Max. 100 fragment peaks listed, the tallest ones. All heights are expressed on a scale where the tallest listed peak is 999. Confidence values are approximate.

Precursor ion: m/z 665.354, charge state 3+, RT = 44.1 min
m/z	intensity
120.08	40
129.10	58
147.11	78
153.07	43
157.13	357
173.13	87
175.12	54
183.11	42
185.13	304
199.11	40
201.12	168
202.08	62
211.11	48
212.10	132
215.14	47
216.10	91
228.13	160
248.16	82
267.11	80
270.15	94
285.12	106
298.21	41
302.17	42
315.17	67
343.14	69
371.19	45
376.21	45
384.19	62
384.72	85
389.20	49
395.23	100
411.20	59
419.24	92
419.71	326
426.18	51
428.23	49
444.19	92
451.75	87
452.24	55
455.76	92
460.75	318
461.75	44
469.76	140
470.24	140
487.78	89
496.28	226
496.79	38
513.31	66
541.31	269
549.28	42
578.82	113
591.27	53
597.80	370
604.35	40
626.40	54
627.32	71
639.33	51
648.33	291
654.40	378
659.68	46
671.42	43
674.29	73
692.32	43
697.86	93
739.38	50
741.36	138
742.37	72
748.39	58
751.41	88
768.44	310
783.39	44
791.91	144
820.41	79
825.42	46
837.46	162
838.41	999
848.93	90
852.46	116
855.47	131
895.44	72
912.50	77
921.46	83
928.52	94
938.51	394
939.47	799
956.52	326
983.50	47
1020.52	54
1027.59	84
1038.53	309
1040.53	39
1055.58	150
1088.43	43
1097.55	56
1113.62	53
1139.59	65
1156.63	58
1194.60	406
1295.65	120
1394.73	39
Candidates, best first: {"(carb)-GGAKAIINSTVTPNMTFTK": "confident, 99%"}
Modified residues: carbamylation on the N-terminus
Elemental formula: C86H144N24O28S
Protein match: Homer protein homolog 3 (HOMER3, Q9NSC5)
Location: 54-72
Species: Homo sapiens
Neutral mass: 1993.040 Da
Stretches of unproven order: G1-I6
Marked peaks: 147.11 (y1), 248.16 (y2), 395.23 (y3), 496.28 (y4), 627.32 (y5), 741.36 (y6), 838.41 (y7), 419.71 (y7²⁺), 939.47 (y8), 470.24 (y8²⁺), 1038.53 (y9), 1139.59 (y10), 541.31 (b6), 654.40 (b7), 768.44 (b8), 384.72 (b8²⁺), 855.47 (b9), 428.23 (b9²⁺), 956.52 (b10), 1055.58 (b11), 1156.63 (b12), 578.82 (b12²⁺), 129.10 (y1-H2O), 820.41 (y7-H2O), 921.46 (y8-H2O), 1020.52 (y9-H2O), 411.20 (b5-NH3), 751.41 (b8-NH3), 376.21 (b8-NH3²⁺), 837.46 (b9-H2O), 419.24 (b9-H2O²⁺), 938.51 (b10-H2O), 469.76 (b10-H2O²⁺), 791.91 (b16-NH3²⁺), 513.31 (a6), 626.40 (a7), 928.52 (a10), 1027.59 (a11), 659.68 (precursor-NH3³⁺), 157.13 (internal AI-CO), 173.13 (internal TV-CO), 183.11 (internal TV-H2O), 185.13 (internal AI), 199.11 (internal TP), 201.12 (internal TV), 202.08 (internal NS), 212.10 (internal PN), 228.13 (internal IN), 298.21 (internal AII), 302.17 (internal TVT), 315.17 (internal INS), 343.14 (internal PNM), 389.20 (internal STVT), 444.19 (internal TPNM), 591.27 (internal PNMTF), 120.08 (imm(F))

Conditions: Species sampled: Homo sapiens. Fragmentation type: HCD.